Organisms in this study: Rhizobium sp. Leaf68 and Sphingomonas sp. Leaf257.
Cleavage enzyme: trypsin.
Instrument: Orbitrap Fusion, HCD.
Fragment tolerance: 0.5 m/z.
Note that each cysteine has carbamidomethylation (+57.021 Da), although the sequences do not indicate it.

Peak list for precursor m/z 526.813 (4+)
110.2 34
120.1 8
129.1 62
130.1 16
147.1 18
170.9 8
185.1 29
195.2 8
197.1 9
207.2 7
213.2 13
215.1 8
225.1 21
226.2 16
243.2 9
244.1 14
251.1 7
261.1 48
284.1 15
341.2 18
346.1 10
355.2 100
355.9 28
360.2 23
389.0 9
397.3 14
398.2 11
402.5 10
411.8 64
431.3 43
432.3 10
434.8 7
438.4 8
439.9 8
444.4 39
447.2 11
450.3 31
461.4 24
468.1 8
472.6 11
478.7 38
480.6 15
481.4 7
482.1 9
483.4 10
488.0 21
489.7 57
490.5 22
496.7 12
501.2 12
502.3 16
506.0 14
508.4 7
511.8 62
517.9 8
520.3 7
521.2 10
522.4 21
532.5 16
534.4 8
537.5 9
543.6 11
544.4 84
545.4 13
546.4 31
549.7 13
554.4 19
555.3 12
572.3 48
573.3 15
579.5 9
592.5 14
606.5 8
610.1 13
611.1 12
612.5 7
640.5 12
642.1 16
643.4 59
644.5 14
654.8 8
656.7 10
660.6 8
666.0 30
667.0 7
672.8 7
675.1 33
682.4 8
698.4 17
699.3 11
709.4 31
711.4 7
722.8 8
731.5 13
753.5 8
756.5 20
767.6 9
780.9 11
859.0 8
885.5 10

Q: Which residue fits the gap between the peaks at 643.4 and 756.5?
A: The distance between the peaks is 113.1, which fits the residue mass of leucine or isoleucine (L/I), 113.1.

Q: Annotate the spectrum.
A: immonium H 110.2 | y1-H2O 129.1 | y1 147.1 | a2 197.1 | b2-H2O 207.2 | b2 225.1 | y2-H2O 243.2 | y2-NH3 244.1 | b4(2+) 251.1 | y2 261.1 | b6(2+) 355.2 | y3 360.2 | b7(2+) 411.8 | y4 431.3 | y4 iso1 432.3 | b12(3+) 450.3 | b8(2+) 461.4 | b9(2+) 489.7 | b4 501.2 | y14(3+) 511.8 | y5 544.4 | y5 iso1 545.4 | b10(2+) 546.4 | b5 572.3 | b5 iso1 573.3 | y11(2+) 592.5 | y12(2+) 642.1 | y6 643.4 | y6 iso1 644.5 | b12(2+) 675.1 | y13(2+) 698.4 | b6 709.4 | b13(2+) 731.5 | y7 756.5 | b14(2+) 780.9 | y16(2+) 859.0 | y8 885.5

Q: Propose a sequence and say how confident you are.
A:
* HSYLAHLVGIKEIVLAVNK 99%

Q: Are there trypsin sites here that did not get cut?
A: After K11; 1 in total.